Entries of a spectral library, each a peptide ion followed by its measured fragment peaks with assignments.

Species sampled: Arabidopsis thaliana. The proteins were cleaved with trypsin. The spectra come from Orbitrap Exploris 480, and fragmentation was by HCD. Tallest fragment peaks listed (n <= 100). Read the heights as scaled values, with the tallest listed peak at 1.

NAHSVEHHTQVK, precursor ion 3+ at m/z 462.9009
* 129.1027;1.000 [y1-18]
* 130.0867;0.729 [y1-17]
* 141.0664;0.278
* 147.1133;0.759 [y1]
* 158.0931;0.850 [a2]
* 159.1134;0.245
* 186.0882;0.127 [b2]
* 192.0783;0.094
* 195.1505;0.097
* 209.1044;0.168 [int. AH]
* 210.3306;0.092
* 225.0993;0.198 [int. HS]
* 227.2877;0.354
* 227.3036;0.359
* 230.1149;0.250 [int. TQ]
* 246.1827;0.259 [y2]
* 249.9015;0.094
* 288.1102;0.196
* 297.6728;0.190 [y5-18^2+]
* 305.1370;0.247 [b3-18]
* 306.1207;0.175 [b3-17]
* 306.6775;0.652 [y5^2+]
* 314.1397;0.092
* 323.1477;0.164 [b3]
* 356.2322;0.128 [y3-18]
* 375.2087;0.337 [y6^2+]
* 395.2057;0.388 [int. AHSV]
* 401.2084;0.401 [y10^3+]
* 405.6010;0.086
* 405.6868;0.144
* 414.6945;0.103
* 418.8855;0.184
* 422.2130;0.173
* 424.8878;0.107 [y11^3+]
* 428.2155;0.451
* 437.8827;0.110
* 439.7288;0.126 [y7^2+]
* 442.7128;0.157
* 445.8828;0.211
* 453.2122;0.284 [int. HSVE]
* 456.7069;0.124 [b8^2+]
* 457.2263;0.158 [precursor-17^3+]
* 469.7151;0.172
* 475.2891;0.580 [y4]
* 478.7223;0.199
* 489.7163;0.101
* 489.7620;0.113
* 490.5663;0.115
* 491.2368;0.158 [b5-18]
* 498.2296;0.158 [b9-18^2+]
* 523.7762;0.116 [y9-18^2+]
* 532.7780;0.426 [y9^2+]
* 562.2726;0.148
* 571.2628;0.219 [b10^2+]
* 590.2727;0.170
* 592.3060;0.269 [y10-18^2+]
* 594.3370;0.115 [y5-18]
* 601.3106;0.269 [y10^2+]
* 601.8121;0.278 [y10^2+ iso1]
* 612.3483;0.417 [y5]
* 638.2897;0.202 [b6]
* 642.3262;0.145
* 747.3549;0.093 [a7]
* 749.4091;0.182 [y6]
* 775.3521;0.185 [b7]
* 790.9401;0.100
* 801.3648;0.103
* 819.3749;0.196
* 841.1154;0.090
* 930.5391;0.104
* 1314.5616;0.103
* 1409.1401;0.093
Posterior probability: 0.99